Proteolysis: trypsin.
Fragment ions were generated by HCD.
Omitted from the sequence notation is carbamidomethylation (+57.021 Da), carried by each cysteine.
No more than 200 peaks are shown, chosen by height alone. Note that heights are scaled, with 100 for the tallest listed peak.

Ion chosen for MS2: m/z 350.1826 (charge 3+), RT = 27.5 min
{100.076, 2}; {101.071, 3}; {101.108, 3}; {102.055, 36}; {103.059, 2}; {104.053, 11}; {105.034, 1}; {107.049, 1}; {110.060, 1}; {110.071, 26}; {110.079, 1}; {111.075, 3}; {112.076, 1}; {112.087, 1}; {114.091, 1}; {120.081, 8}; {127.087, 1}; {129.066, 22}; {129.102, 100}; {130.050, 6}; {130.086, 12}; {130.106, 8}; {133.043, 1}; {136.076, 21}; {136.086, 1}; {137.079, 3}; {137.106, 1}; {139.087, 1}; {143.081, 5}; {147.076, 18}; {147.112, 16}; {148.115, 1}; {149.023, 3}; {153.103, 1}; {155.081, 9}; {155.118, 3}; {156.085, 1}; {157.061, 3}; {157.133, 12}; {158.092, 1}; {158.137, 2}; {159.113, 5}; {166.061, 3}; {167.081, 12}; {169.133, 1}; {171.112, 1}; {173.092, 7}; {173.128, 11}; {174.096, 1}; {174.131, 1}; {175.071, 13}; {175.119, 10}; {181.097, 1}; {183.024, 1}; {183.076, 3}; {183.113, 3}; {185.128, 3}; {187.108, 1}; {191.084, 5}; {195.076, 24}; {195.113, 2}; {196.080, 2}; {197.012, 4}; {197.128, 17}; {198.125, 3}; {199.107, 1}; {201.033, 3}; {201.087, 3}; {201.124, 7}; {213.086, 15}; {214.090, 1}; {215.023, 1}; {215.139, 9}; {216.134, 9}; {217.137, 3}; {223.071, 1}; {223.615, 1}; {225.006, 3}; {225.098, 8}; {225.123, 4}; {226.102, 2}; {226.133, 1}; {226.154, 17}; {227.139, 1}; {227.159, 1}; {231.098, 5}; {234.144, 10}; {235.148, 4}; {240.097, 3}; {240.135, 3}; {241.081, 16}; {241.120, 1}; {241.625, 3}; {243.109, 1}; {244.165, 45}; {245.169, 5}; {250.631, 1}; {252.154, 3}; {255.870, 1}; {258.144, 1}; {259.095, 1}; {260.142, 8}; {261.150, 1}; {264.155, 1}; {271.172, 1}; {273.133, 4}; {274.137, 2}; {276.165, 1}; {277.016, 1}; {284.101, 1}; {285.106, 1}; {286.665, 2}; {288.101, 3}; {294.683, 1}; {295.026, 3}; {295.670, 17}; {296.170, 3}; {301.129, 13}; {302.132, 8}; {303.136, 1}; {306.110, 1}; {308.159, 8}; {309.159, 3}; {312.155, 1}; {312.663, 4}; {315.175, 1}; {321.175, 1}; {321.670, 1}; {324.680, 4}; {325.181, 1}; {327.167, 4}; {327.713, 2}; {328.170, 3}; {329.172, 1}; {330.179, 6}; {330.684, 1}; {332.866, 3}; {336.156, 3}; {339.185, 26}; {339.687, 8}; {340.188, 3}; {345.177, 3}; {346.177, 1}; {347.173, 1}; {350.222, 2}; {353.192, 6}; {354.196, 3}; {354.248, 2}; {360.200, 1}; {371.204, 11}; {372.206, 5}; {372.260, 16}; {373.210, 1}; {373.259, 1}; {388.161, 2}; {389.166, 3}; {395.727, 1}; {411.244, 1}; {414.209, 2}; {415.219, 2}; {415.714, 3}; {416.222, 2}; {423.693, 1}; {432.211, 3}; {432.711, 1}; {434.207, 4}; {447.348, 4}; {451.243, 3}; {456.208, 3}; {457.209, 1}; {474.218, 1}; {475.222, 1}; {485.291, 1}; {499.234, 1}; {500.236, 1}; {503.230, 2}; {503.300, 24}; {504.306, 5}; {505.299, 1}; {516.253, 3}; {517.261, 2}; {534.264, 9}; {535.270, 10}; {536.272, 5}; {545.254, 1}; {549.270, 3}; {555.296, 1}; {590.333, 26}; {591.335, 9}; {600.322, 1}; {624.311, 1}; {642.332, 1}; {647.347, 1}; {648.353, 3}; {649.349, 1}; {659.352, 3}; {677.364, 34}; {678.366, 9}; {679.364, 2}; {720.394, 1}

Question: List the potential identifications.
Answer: EEISSMKPK, probability 99%

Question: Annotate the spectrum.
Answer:
129.102: y1-18
244.165: y2
102.055: a1
677.364: y6
590.333: y5
339.185: y6^2
503.300: y4
226.154: y2-18
295.670: y5^2
372.260: y3
241.081: b2-18
147.112: y1
130.086: y1-17
104.053: immonium M
591.335: y5 isotope
678.366: y6 isotope
339.687: y6^2 isotope
130.106: y1-18 isotope
330.179: y6-18^2
231.098: a2
504.306: y4 isotope
245.169: y2 isotope
434.207: internal SSMK
451.243: y8-18^2
296.170: y5^2 isotope
659.352: y6-18
340.188: y6^2 2nd isotope
252.154: y4^2
101.108: immonium K
288.101: internal SSM-18
286.665: y5-18^2
679.364: y6 2nd isotope
103.059: a1 isotope
354.248: y3-18
227.139: y2-17
347.173: internal SMK
148.115: y1 isotope
395.727: y7^2
227.159: y2-18 isotope
485.291: y4-18
259.095: b2
330.684: y6-18^2 isotope
306.110: internal SSM
264.155: y7^3